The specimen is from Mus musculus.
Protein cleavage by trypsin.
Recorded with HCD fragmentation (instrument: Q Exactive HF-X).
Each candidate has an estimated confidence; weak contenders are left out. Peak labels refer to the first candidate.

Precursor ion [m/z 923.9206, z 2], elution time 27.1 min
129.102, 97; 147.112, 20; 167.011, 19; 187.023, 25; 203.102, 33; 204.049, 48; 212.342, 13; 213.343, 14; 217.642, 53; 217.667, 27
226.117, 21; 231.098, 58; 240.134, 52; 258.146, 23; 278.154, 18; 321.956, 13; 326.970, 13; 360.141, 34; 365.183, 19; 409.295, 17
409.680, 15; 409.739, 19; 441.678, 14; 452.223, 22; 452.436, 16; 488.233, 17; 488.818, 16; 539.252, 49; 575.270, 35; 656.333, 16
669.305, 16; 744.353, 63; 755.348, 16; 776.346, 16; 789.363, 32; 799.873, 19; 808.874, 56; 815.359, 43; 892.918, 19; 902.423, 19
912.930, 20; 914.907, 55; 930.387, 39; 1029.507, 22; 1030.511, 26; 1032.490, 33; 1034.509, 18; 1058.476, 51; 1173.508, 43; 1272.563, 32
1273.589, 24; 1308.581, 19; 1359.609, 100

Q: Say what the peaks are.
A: 147.112 -> y1; 278.154 -> y2; 365.183 -> y3; 452.223 -> y4; 539.252 -> y5; 815.359 -> y7; 930.387 -> y8; 1058.476 -> y9; 1173.508 -> y10; 1272.563 -> y11; 1359.609 -> y12; 744.353 -> y13 2+; 808.874 -> y14 2+; 231.098 -> b2; 360.141 -> b3; 488.233 -> b4; 575.270 -> b5; 789.363 -> b7; 1032.490 -> b9; 1308.581 -> b11; 129.102 -> y1-H2O; 799.873 -> y14-H2O 2+; 656.333 -> b6-H2O; 776.346 -> b14-H2O 2+; 203.102 -> a2; 914.907 -> parent-H2O 2+; 240.134 -> internal EK-H2O; 258.146 -> internal EK

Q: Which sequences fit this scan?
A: TEEKSVDKDFESSSMK (confidence 0.99)

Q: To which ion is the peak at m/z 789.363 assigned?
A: Ion: b7. m/z: 789.363. Corresponds to the first 7 residues (TEEKSVD), charge 1+.

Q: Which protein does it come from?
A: E3 ubiquitin-protein ligase RBBP6 (Rbbp6, P97868), residues 1151 to 1166.

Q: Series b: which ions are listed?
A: b2, b3, b4, b5, b7, b9 and b11.

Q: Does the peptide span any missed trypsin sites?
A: 2 altogether: after K4 and K8.